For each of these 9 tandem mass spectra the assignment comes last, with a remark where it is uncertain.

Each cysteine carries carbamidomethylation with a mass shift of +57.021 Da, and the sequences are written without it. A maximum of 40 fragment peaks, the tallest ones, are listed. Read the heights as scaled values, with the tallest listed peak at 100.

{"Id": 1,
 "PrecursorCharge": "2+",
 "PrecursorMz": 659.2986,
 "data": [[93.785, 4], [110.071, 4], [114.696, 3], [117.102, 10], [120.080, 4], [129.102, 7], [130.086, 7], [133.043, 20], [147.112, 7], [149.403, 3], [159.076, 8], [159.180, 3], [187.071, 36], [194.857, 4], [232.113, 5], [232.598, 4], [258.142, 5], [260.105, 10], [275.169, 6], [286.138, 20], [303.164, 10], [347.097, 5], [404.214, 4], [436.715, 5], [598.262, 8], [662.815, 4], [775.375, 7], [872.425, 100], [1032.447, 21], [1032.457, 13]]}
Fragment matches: y1 = 147.112, y3 = 275.169, y4 = 404.214, y7 = 775.375, y8 = 872.425, y8^2 = 436.715, y9 = 1032.457, b2 = 187.071, b3 = 286.138, y1-H2O = 129.102, y1-NH3 = 130.086, a2 = 159.076, a3 = 258.142, int(VC-CO) = 232.113, int(VC) = 260.105, int(PANWE) = 598.262, imm. C(cam) = 133.043
Rank 1: GEVCPANWEAGK
Probability: 99%
Modifications: only the fixed ones
Precursor mass error: +0.5 ppm

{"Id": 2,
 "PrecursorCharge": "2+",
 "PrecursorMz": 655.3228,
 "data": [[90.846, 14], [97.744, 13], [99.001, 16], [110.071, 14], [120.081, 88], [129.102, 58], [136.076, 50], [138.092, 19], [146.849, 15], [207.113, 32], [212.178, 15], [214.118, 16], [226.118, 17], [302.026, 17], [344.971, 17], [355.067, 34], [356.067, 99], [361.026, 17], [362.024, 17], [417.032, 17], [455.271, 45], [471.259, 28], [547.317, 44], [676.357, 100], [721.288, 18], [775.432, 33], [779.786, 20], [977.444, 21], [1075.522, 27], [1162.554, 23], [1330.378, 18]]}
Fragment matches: y5 = 547.317, y6 = 676.357, y7 = 775.432, y10 = 1075.522, y11 = 1162.554, a2 = 207.113, imm. F = 120.081
Rank 1: FSGENVEASLTR
Probability: 90%
Modifications: none
Precursor mass error: +0.0 ppm

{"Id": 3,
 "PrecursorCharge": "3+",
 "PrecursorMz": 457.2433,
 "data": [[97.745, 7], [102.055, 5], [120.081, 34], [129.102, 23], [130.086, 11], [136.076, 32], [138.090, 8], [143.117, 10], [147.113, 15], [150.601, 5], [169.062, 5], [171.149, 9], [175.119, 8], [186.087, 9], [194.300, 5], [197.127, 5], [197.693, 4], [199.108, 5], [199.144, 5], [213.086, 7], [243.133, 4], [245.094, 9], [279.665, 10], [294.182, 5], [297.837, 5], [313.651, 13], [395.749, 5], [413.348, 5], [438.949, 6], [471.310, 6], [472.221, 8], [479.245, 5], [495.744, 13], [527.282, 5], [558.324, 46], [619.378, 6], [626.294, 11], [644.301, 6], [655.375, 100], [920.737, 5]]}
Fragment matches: y1 = 147.113, y6 = 558.324, y6^2 = 279.665, y7 = 655.375, b2 = 245.094, b5 = 472.221, b7 = 644.301, y1-H2O = 129.102, y1-NH3 = 130.086, b7-H2O = 626.294, int(PV) = 197.127, int(PPV) = 294.182
Rank 1: M[Oxidation]PAVGATAPPVGSAK
Probability: 90%
Modifications: oxidation on M1
Precursor mass error: +0.7 ppm

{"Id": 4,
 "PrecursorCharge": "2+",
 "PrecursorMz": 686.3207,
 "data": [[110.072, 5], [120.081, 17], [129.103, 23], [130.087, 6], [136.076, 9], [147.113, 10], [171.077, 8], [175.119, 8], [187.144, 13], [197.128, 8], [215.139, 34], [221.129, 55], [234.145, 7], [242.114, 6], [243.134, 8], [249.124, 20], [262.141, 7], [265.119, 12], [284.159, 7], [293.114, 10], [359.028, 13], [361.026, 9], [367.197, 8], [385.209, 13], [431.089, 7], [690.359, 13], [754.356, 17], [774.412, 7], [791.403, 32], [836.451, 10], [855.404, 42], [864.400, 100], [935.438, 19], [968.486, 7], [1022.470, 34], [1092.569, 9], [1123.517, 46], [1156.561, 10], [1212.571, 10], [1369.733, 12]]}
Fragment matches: y1 = 175.119, y6 = 864.400, y7 = 935.438, y8 = 1022.470, y9 = 1123.517, b2 = 249.124, a2 = 221.129, imm. F = 120.081, imm. Y = 136.076
Rank 1: TFTSAPNEWYR
Probability: 99%
Modifications: none
Precursor mass error: +1.0 ppm

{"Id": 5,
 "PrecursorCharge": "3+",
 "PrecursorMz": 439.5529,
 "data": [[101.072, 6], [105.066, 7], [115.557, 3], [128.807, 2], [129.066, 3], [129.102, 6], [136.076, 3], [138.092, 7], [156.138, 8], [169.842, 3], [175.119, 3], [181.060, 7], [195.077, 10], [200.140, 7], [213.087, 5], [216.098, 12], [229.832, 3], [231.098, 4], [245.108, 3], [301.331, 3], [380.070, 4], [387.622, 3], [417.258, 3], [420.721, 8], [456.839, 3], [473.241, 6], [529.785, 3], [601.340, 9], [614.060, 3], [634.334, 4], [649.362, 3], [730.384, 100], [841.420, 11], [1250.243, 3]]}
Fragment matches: y3 = 417.258, y6 = 730.384, y8^2 = 473.241, y9^2 = 529.785, y1-H2O = 129.102, y7-NH3 = 841.420, y7-H2O^2 = 420.721, a2 = 231.098, int(SQ) = 216.098, imm. Q = 101.072
Rank 1: EEISQPSENRK
Probability: 90%
Modifications: none
Precursor mass error: +0.0 ppm

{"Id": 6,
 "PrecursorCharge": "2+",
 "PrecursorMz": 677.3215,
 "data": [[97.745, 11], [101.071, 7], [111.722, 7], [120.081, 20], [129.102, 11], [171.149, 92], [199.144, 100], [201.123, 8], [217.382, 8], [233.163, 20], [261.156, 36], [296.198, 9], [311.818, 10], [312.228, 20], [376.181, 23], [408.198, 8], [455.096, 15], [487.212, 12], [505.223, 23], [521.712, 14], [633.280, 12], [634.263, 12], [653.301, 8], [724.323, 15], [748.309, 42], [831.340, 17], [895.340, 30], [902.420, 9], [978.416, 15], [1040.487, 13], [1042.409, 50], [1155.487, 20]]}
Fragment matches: y9 = 1040.487, y10 = 1155.487, b2 = 199.144, y1-H2O = 129.102, a2 = 171.149, imm. F = 120.081
Rank 1: VVDFNM[Oxidation]ADAEVK
Probability: 60%

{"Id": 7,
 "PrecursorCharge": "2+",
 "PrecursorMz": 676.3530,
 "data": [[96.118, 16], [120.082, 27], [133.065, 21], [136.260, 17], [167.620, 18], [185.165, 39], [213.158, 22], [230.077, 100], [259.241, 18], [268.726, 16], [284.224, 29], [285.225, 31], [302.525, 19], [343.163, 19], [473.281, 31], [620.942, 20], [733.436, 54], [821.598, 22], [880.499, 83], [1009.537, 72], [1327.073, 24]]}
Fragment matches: y9 = 1009.537, b2 = 230.077, b3 = 343.163, imm. F = 120.082
Rank 1: DNIPYSIFGGIR
Probability: 60%

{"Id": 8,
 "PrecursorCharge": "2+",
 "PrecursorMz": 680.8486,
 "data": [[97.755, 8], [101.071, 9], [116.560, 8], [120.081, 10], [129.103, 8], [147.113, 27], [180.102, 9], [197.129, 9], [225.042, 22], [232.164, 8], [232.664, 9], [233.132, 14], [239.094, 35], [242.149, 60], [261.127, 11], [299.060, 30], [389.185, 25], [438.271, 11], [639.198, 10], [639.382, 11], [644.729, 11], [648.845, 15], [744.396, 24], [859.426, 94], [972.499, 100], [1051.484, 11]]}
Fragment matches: y1 = 147.113, y6 = 744.396, y7 = 859.426, b3 = 242.149, b4 = 389.185, y1-H2O = 129.103, b5-CH4SO = 438.271, a2 = 101.071, precursor-CH4SO^2 = 648.845, int(LM[Oxidation]-CO) = 233.132, int(LM[Oxidation]) = 261.127
Rank 1: GALM[Oxidation]IDQNQNIK
Probability: 90%
Modifications: oxidation on M4
Precursor mass error: +0.7 ppm

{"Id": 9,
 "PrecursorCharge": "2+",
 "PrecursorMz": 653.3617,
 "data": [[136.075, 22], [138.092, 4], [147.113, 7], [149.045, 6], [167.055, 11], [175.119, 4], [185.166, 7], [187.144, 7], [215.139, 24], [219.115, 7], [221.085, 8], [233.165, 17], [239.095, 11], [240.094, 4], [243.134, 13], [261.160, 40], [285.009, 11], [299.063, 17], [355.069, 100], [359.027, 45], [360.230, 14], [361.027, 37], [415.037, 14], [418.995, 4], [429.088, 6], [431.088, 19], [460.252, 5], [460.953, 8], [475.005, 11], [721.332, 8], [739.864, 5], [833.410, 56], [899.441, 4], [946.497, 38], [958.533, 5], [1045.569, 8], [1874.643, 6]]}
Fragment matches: y1 = 175.119, y4 = 460.252, y8 = 833.410, y9 = 946.497, y10 = 1045.569, b2 = 261.160, b3 = 360.230, a2 = 233.165
Rank 1: FLVIGTNTPSTR
Probability: 90%
Modifications: none
Precursor mass error: -0.0 ppm

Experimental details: Organism: Flavobacterium johnsoniae. Digestion was done with trypsin. Data were collected on Q Exactive Plus. Fragments with a clear isotope pattern were recalculated as singly charged ions.